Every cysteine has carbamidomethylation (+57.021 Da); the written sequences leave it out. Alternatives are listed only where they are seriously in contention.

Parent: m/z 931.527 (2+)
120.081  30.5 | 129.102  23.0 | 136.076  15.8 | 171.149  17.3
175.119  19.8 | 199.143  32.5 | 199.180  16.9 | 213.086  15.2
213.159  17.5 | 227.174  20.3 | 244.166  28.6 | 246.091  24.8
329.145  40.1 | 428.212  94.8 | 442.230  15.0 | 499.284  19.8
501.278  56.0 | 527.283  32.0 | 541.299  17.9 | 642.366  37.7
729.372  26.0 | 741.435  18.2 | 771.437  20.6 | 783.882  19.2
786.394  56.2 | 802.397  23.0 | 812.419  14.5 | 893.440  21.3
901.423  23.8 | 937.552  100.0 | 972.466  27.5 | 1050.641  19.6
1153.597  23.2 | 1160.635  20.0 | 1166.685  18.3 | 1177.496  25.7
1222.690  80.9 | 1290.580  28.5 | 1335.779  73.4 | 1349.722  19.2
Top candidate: VVNDVLGDIPVVGPMLPK [firm]
Mods: none
Cleavages seen: 9 of 17
Precursor neutral mass: 1861.039 Da
Residues the ladder does not order: N3-D4, G7-D8, P10-V11, G13-L16, P17-K18
Peaks accounted for: 129.102 (y1-H2O), 171.149 (a2), 199.143 (b2), 213.159 (internal-VL), 244.166 (y2), 329.145 (internal-VND), 428.212 (b4), 442.230 (internal-NDVL), 527.283 (b5), 642.366 (y6), 741.435 (y7), 812.419 (b8), 937.552 (y9), 1050.641 (y10), 1222.690 (y12), 1335.779 (y13)

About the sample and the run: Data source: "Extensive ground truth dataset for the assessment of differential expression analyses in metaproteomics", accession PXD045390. The enzyme used for digestion was trypsin. The fragmentation method was HCD, and the measurements were made on Orbitrap Exploris 480.